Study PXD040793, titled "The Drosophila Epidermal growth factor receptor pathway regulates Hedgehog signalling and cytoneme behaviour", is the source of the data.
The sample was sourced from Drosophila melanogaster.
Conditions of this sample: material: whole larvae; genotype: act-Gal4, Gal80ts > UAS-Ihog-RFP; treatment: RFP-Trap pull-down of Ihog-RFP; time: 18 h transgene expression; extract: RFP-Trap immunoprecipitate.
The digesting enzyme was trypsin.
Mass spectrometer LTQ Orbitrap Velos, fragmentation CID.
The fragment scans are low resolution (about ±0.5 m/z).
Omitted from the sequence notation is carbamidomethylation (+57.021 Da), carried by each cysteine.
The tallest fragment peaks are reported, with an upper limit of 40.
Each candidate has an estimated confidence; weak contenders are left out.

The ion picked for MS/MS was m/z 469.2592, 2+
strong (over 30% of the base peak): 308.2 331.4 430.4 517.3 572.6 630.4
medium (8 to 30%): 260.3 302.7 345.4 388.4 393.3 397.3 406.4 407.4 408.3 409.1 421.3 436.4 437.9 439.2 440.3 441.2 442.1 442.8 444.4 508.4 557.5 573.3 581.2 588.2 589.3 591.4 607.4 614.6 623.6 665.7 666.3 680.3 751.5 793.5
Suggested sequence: SGYLSVGVR, 99%
Modified residues: none
Chemical formula: C41H68N12O13
Monoisotopic mass: 936.5029 Da
Mass error: +1.0 ppm
Intensity explained: 49%
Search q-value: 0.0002
Protein match: Hulk, isoform M (hlk, A0A0B4K7H1)
Protein positions: 1181-1189
Neutral mass: 936.504 Da
Order not shown by the fragments: S1-G2, G7-R9
Annotation: 308.2 is b3, 331.4 is y3, 397.3 is y7 2+, 421.3 is b4, 430.4 is y4, 508.4 is b5, 517.3 is y5, 589.3 is b6-H2O, 607.4 is b6, 630.4 is y6, 793.5 is y7